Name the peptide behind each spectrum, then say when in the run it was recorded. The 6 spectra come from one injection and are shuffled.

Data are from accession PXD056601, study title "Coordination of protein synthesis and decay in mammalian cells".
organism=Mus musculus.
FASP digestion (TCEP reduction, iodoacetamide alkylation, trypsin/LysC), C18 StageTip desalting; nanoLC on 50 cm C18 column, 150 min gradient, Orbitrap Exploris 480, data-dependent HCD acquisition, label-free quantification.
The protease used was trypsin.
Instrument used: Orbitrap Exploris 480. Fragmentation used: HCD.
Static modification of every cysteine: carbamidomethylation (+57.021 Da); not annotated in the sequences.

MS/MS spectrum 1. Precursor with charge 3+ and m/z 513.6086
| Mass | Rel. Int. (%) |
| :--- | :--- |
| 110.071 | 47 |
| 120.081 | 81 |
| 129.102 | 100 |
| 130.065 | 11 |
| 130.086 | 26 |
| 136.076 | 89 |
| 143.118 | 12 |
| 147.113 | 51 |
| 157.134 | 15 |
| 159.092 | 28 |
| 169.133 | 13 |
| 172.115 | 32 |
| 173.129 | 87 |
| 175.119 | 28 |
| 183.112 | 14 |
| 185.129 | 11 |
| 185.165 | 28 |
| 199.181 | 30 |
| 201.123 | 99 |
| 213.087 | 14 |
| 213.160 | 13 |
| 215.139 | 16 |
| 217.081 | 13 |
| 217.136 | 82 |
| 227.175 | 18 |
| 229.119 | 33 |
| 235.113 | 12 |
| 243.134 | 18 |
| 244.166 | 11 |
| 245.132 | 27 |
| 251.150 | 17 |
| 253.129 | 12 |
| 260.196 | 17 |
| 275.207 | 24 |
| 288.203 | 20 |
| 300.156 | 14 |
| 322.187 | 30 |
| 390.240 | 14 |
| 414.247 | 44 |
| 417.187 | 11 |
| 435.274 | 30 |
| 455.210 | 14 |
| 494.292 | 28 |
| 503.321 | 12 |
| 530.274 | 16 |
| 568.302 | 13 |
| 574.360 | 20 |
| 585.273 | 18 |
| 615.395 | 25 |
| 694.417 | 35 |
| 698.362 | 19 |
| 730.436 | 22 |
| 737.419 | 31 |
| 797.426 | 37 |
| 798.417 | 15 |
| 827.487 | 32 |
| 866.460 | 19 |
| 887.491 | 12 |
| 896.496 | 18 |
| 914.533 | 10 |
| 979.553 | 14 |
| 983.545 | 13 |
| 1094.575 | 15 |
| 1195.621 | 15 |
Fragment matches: 129.102: y1-H2O, 130.086: y1-NH3, 136.076: immonium Y, 147.113: y1, 217.136: a2, 245.132: b2, 275.207: y2, 300.156: int(ALD), 390.240: y3, 503.321: y4, 574.360: y5, 737.419: y6, 866.460: y7, 979.553: y8, 1094.575: y9, 1195.621: y10
Plausible peptides:
  MLVTDLEYALDKK (0.99)
Eluted at 107.2 min

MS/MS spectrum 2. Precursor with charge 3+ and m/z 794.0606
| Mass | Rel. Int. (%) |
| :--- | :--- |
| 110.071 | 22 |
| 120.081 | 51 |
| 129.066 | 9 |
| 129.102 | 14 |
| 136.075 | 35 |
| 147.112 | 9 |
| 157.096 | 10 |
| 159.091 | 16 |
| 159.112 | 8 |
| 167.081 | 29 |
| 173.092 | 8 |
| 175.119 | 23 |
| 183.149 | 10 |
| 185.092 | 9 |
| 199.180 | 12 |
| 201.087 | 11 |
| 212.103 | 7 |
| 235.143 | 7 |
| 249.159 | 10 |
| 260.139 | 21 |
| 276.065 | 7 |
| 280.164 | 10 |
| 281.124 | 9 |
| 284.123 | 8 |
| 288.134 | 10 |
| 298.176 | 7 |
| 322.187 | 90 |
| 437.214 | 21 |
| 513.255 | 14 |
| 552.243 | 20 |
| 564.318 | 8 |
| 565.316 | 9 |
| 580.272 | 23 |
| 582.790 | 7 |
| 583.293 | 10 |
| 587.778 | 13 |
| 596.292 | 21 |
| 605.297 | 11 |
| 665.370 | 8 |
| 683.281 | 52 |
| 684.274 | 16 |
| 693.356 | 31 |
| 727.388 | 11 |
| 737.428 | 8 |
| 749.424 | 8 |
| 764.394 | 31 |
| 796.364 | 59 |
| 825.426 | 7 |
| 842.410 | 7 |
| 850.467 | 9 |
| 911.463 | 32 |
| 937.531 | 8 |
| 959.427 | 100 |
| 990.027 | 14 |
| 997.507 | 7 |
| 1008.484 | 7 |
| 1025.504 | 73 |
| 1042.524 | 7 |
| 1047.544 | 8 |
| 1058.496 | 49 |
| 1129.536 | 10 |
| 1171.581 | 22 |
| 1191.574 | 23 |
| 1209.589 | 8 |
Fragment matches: 110.071: immonium H, 120.081: immonium F, 136.075: immonium Y, 157.096: int(PS-CO), 167.081: int(PS-H2O), 173.092: a2, 175.119: y1, 185.092: int(PS), 201.087: b2, 212.103: int(NP), 280.164: int(PSL-H2O), 298.176: int(PSL), 322.187: y2, 437.214: y3, 513.255: b9²⁺, 552.243: y4, 580.272: b5, 596.292: b11-H2O²⁺, 605.297: b11²⁺, 683.281: y5, 693.356: b6, 764.394: b7, 796.364: y6, 911.463: b8, 959.427: y7, 997.507: a9, 1008.484: b9-NH3, 1025.504: b9, 1058.496: y8, 1171.581: y9, 1191.574: b11-H2O, 1209.589: b11
Plausible peptides:
  AELEHIAFNPSLVYLMDDFR (0.99)
Eluted at 128.2 min

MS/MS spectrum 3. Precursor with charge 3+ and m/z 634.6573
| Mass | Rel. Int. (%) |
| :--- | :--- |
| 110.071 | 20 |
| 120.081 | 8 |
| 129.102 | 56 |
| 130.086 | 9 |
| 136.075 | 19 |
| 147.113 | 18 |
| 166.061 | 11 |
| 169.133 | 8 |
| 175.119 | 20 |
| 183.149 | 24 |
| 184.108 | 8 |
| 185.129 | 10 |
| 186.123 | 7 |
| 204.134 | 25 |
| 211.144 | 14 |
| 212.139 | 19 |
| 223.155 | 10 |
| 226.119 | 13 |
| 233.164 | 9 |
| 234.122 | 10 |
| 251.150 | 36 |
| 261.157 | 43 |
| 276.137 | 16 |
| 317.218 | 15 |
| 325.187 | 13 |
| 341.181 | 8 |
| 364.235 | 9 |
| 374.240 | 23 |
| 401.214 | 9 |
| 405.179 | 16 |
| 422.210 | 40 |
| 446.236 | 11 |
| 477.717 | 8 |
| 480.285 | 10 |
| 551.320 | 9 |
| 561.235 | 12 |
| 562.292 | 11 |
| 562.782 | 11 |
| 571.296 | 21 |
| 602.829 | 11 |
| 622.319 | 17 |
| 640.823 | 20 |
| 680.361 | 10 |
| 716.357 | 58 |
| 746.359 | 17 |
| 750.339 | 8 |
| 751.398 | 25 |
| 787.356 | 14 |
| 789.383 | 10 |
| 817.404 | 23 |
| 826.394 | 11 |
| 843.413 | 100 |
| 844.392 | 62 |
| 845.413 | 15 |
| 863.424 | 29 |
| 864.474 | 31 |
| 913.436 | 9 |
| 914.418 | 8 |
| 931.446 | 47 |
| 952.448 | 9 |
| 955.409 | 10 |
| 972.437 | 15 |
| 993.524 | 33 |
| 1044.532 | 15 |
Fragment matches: 110.071: immonium H, 175.119: y1, 223.155: a2, 251.150: b2, 341.181: int(SGPV), 364.235: b3, 401.214: y3, 422.210: y7²⁺, 622.319: b5, 640.823: y12²⁺, 746.359: y6, 817.404: y15-H2O²⁺, 843.413: y7, 845.413: b8-H2O, 863.424: b8
Plausible peptides:
  LHLEEPSGPVPGKCPER (0.99)
Probable second peptide in the scan: M(+15.99)KEIAEAYLGK/2 at m/z 634.83, with 147.113: y1, 204.134: y2, 276.137: b2, 317.218: y3, 405.179: b3, 551.320: y5, 680.361: y6, 751.398: y7, 789.383: b7, 952.448: b8, 993.524: y9
Eluted at 63.9 min

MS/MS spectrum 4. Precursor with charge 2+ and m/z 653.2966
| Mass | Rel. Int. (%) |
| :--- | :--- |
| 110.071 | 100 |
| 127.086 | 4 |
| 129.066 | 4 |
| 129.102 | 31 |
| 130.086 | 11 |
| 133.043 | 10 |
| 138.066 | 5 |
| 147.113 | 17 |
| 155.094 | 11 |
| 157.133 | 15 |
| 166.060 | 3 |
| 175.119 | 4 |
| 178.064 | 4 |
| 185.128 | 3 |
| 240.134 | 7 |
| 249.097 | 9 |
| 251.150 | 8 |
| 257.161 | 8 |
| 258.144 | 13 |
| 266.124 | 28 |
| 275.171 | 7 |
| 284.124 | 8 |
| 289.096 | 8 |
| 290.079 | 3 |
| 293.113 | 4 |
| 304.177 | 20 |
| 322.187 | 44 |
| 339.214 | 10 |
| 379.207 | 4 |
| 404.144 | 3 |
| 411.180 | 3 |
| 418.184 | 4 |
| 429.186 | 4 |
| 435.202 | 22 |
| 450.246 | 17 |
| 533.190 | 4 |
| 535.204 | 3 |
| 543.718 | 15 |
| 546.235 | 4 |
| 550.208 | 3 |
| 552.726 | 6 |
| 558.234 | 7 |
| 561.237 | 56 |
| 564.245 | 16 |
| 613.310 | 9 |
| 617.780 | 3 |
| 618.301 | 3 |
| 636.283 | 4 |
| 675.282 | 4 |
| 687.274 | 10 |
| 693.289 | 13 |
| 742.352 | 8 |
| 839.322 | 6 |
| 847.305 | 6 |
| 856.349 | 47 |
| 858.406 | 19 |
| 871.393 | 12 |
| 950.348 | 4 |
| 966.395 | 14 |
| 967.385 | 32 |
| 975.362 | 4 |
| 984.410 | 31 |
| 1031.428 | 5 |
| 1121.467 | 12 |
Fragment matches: 110.071: immonium H, 129.102: y1-H2O, 130.086: y1-NH3, 133.043: immonium C(cam), 147.113: y1, 157.133: a2, 185.128: b2, 251.150: int(LH), 257.161: y2-H2O, 258.144: y2-NH3, 266.124: int(HQ), 275.171: y2, 289.096: int(CQ), 290.079: int(EC), 293.113: int(YE), 304.177: b3-H2O, 322.187: b3, 379.207: int(LHQ), 429.186: int(HQY), 435.202: y3, 450.246: b4, 546.235: y4-H2O, 552.726: y8-NH3²⁺, 558.234: int(HQYE), 561.237: y8²⁺, 564.245: y4, 613.310: b5, 617.780: y9²⁺, 675.282: y5-H2O, 693.289: y5, 742.352: b6, 839.322: y6-NH3, 856.349: y6, 871.393: b7, 966.395: y7-H2O, 967.385: y7-NH3, 984.410: y7, 1031.428: b8, 1121.467: y8
Plausible peptides:
  ALHQYEECQK (0.99)
Eluted at 38.8 min

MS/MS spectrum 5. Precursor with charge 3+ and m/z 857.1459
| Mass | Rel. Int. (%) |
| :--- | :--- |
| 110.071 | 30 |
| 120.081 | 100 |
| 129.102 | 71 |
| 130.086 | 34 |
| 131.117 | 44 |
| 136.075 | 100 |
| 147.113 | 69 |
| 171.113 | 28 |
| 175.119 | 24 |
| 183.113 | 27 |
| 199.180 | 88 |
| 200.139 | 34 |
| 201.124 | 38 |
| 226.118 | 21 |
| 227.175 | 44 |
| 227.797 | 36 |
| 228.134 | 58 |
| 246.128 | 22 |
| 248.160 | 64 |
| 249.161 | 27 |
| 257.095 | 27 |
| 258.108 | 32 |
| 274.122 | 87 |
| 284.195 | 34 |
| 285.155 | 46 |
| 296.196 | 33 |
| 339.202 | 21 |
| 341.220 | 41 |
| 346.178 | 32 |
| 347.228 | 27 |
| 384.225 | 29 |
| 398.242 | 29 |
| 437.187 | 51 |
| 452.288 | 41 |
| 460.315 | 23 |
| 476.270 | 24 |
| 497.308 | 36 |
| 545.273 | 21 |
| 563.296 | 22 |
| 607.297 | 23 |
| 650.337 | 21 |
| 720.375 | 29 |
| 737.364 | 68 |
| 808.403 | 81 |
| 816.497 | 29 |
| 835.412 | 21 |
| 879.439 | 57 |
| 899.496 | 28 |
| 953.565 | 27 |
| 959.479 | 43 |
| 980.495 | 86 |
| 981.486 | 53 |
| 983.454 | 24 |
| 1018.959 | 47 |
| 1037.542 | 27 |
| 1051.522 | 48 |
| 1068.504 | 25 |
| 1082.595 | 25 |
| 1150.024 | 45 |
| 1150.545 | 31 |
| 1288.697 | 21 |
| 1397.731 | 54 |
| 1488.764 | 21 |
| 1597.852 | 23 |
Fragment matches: 110.071: immonium H, 129.102: a2, 130.086: y1-NH3, 136.075: immonium Y, 147.113: y1, 248.160: y2, 285.155: int(GLN), 341.220: int(LNL), 347.228: y3, 384.225: b4, 398.242: int(GLNL), 460.315: y4, 497.308: b5, 816.497: y7, 953.565: y8, 980.495: y17²⁺, 1082.595: y9, 1397.731: y12, 1597.852: y14
Plausible peptides:
  VGLNLLYAQTVSDIEHGWILVTK (0.90)
Eluted at 134.4 min

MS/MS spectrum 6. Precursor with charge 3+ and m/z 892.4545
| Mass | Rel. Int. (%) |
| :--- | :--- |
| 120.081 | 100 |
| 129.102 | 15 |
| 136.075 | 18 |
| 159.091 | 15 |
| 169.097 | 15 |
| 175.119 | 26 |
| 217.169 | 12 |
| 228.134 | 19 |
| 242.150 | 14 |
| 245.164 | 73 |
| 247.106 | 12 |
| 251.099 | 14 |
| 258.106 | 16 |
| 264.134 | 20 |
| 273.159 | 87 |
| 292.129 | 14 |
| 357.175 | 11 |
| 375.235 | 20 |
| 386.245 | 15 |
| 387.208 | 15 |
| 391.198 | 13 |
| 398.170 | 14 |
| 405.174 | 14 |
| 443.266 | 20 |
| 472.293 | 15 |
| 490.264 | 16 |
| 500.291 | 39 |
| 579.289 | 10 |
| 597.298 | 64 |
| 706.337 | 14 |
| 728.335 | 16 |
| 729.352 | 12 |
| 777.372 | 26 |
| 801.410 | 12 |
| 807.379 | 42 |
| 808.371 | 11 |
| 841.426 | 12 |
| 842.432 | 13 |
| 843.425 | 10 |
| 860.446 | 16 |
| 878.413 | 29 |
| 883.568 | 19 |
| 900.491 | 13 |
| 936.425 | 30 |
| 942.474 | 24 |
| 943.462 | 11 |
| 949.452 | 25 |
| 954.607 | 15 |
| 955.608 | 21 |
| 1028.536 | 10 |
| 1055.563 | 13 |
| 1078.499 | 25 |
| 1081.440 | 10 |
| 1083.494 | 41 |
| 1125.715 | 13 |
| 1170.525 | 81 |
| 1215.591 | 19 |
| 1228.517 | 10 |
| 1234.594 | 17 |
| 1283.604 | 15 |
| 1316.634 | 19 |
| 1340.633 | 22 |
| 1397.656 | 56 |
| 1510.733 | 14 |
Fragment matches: 120.081: immonium F, 129.102: y1-H2O, 136.075: immonium Y, 264.134: a2, 292.129: b2, 357.175: int(QLD), 391.198: b3, 500.291: int(PAFAL), 579.289: y5-H2O, 597.298: y5, 728.335: y6, 729.352: b6-H2O, 841.426: y7, 842.432: b7-H2O, 843.425: b7-NH3, 860.446: b7, 942.474: y8, 1028.536: b9, 1055.563: y9, 1215.591: y10, 1316.634: y11
Plausible peptides:
  QYVQLDLPAFALTCLTLMPHSEK (0.99)
Probable second peptide in the scan: EQFWPAVCEFFGVEATGEESSIR/3 at m/z 892.41, with 175.119: y1, 258.106: b2, 375.235: y3, 405.174: b3, 777.372: y7, 1078.499: y10, 1234.594: y12
Eluted at 130.8 min